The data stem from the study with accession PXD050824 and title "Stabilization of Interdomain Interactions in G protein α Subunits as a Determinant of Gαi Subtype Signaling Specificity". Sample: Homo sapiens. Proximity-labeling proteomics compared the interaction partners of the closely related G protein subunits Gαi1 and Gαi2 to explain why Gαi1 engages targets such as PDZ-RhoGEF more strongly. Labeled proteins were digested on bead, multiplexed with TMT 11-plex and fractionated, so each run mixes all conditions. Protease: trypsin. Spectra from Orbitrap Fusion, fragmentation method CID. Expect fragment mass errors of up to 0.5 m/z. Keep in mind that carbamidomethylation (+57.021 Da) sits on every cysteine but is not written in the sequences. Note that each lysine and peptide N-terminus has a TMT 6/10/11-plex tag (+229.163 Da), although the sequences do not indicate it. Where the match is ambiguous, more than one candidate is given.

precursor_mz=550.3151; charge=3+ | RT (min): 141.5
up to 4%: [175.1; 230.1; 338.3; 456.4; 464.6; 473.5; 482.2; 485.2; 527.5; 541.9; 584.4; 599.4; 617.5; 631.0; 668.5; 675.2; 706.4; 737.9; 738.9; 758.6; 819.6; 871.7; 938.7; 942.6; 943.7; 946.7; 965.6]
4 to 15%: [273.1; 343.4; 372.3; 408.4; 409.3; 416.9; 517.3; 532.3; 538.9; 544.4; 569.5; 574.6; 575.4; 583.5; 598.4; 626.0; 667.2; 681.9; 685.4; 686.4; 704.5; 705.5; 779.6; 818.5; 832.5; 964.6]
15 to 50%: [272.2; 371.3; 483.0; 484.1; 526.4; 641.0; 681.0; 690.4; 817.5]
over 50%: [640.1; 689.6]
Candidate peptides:
1. ITMELFSNIVPR (firm, 99%)
Theoretical neutral mass: 1647.9221 Da; Error: +0.8 ppm; Matched intensity: 64%; Taxon: Homo sapiens
Ions assigned:
| m/z | ion |
|---|---|
| 175.1 | y1 |
| 272.2 | y2 |
| 371.3 | y3 |
| 372.3 | y3 iso1 |
| 416.9 | y7(2+) |
| 473.5 | y8(2+) |
| 483.0 | b6(2+) |
| 526.4 | b7(2+) |
| 574.6 | b8-18(2+) |
| 583.5 | b8(2+) |
| 598.4 | y5 |
| 599.4 | y5 iso1 |
| 640.1 | b9(2+) |
| 685.4 | y6 |
| 689.6 | b10(2+) |
| 704.5 | b4 |
| 705.5 | b4 iso1 |
| 817.5 | b5 |
| 818.5 | b5 iso1 |
| 832.5 | y7 |
| 964.6 | b6 |
| 965.6 | b6 iso1 |